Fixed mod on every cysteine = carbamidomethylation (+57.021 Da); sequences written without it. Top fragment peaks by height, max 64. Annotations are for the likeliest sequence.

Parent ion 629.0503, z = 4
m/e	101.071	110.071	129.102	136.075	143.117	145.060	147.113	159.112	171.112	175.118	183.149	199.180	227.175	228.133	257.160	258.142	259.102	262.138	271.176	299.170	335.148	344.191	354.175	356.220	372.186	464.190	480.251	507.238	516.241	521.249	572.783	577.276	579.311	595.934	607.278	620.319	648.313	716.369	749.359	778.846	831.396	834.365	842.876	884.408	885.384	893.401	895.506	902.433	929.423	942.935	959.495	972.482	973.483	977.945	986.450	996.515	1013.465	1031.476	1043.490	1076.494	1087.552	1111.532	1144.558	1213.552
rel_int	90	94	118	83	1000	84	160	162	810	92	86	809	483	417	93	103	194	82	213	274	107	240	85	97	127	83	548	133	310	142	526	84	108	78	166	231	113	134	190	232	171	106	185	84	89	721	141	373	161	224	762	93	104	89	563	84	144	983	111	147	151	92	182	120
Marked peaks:
175.118  y1 +R
335.148  y2 +C
464.190  y3 +E
577.276  y4 +I
648.313  y5 +A
929.423  y8 +SGH
1076.494  y9 +F
1213.552  y10 +H
607.278  y10^2
778.846  y13^2 +DEV
842.876  y14^2 +Q
893.401  y15^2 +T
595.934  y15^3
942.935  y16^2 +V
986.450  y17^2 +S
171.112  b2 +VA
258.142  b3 +S
372.186  b5 +GG
834.365  y14-NH3^2
977.945  y17-NH3^2
354.175  b5-H2O
143.117  a2
344.191  a5
228.133  int(GGL)
259.102  int(SGGG)
101.071  Q immonium
110.071  H immonium
Proposed peptides:
1) VASGGGLSVTQDEVHFSGHAIECR, 99%
Chemical formula: C105H165N33O37S
Theoretical neutral mass: 2512.1765 Da
Mass error: -1.7 ppm
Bonds covered: 16 of 23
Observed mass: 2512.172 Da
Residues the ladder does not order: V1-A2, G6-L7, D12-V14, S17-H19
Probably co-isolated: ILEADHFGLDK/2 at m/z 629.33, with y1 147.113, b2 227.175, y2 262.138, b3 356.220, y5 579.311, y6 716.369, y7 831.396, y8 902.433, b9 996.515, y9 1031.476, b10 1111.532, y10 1144.558

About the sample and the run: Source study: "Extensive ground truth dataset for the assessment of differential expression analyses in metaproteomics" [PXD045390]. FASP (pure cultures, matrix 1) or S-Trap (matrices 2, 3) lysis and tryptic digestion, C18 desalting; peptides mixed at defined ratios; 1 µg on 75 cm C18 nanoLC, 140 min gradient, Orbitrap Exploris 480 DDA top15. Digestion was done with trypsin. Spectra were recorded on Orbitrap Exploris 480 using HCD fragmentation.